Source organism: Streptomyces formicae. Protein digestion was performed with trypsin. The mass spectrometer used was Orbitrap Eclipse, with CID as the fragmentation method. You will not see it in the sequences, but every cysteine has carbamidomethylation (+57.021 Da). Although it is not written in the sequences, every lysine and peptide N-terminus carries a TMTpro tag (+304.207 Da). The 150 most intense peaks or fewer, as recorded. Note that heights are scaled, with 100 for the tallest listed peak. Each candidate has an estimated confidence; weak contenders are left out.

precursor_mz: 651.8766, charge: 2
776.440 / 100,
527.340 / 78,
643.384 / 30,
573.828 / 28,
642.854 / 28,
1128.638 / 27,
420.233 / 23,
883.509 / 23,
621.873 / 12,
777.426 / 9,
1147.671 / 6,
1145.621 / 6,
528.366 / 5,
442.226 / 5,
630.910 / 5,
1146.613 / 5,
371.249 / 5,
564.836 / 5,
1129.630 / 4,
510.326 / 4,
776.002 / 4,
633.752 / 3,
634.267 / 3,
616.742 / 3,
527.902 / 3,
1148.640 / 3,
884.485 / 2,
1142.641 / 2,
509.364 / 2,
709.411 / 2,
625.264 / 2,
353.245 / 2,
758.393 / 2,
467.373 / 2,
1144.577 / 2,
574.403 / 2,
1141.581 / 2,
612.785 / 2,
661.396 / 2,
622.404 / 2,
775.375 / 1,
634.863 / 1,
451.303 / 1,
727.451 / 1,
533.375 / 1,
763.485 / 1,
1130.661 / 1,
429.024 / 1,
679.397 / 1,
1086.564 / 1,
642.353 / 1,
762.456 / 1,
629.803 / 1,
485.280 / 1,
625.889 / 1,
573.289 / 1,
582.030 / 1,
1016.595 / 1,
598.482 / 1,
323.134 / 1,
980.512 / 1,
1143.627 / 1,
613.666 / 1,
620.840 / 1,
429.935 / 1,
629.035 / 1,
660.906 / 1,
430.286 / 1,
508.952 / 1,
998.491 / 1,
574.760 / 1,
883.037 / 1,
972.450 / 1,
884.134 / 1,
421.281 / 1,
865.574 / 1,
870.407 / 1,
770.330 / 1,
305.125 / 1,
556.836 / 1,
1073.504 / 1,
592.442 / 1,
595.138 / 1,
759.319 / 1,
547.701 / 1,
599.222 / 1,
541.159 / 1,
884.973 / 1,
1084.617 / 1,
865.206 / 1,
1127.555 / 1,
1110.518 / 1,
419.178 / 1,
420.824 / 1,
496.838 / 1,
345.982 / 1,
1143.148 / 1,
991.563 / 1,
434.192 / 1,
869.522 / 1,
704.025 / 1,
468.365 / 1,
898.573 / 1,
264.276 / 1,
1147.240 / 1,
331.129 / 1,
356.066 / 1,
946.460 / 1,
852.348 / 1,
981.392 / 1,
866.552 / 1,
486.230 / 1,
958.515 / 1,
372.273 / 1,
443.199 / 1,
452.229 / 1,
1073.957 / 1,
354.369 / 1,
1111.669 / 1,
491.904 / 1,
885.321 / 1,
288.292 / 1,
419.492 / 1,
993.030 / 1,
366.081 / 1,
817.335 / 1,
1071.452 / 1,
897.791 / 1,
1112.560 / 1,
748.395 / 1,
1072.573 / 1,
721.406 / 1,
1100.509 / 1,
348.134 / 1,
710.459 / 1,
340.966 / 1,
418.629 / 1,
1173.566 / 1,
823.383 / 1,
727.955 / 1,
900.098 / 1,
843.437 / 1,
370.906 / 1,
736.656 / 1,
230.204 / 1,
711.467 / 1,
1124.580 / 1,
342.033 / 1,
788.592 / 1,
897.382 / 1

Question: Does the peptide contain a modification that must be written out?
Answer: Negative.

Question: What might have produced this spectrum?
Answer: DLQDPVRR (prob. 0.95)

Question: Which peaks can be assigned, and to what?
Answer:
420.233 → b1
430.286 → y3
510.326 → y4-NH3
527.340 → y4
564.836 → b7 2+
642.353 → y5
642.854 → parent-H2O 2+
643.384 → parent-NH3 2+
661.396 → b3
758.393 → b4-H2O
776.440 → b4
883.509 → y7
1128.638 → b7
1129.630 → b7 isotope

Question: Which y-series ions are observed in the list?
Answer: y3, y4, y5 and y7.